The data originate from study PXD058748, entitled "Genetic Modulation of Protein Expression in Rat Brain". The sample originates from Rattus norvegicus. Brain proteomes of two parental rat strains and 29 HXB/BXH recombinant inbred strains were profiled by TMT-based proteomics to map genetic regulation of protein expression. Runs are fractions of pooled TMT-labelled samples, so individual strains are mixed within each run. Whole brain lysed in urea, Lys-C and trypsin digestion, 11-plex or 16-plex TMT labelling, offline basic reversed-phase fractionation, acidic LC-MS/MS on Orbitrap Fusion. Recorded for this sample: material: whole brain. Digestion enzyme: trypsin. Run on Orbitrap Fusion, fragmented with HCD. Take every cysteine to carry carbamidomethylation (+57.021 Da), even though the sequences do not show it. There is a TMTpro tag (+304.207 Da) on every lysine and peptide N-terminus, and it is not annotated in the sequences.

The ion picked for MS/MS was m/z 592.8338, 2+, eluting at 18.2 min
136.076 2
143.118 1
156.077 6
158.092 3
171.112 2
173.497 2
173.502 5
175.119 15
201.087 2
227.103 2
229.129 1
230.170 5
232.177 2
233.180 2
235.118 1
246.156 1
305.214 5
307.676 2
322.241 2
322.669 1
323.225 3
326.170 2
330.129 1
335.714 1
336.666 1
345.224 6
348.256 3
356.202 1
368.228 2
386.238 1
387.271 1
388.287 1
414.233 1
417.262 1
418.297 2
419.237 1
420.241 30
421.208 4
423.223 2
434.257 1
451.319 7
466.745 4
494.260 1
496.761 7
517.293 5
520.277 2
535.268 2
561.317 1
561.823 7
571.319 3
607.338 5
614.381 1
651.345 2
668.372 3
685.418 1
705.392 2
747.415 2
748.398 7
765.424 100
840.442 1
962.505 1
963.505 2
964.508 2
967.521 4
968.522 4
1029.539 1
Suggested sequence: DPPPEVAR (98%)
Mods: only the fixed ones
Elemental formula: C46[13C]7H86N12[15N]2O16
Explained intensity: 66%
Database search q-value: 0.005
From protein: Type II inositol 3,4-bisphosphate 4-phosphatase (Inpp4b, Q9QWG5)
Protein positions: 135-142
Organism: Rattus norvegicus
Neutral mass: 1183.653 Da
Peaks accounted for: 143.118 [internal VA-CO], 158.092 [y1-NH3], 171.112 [internal VA], 175.119 [y1], 227.103 [internal PE], 229.129 [y2-NH3], 246.156 [y2], 305.214 [intact tag], 326.170 [internal PEV], 345.224 [y3], 420.241 [b1], 421.208 [internal PPPE], 423.223 [internal PPEV], 494.260 [internal PPEVA], 517.293 [b2], 520.277 [internal PPPEV], 571.319 [y5], 651.345 [y6-NH3], 668.372 [y6], 747.415 [y7-H2O], 748.398 [y7-NH3], 765.424 [y7], 840.442 [b5]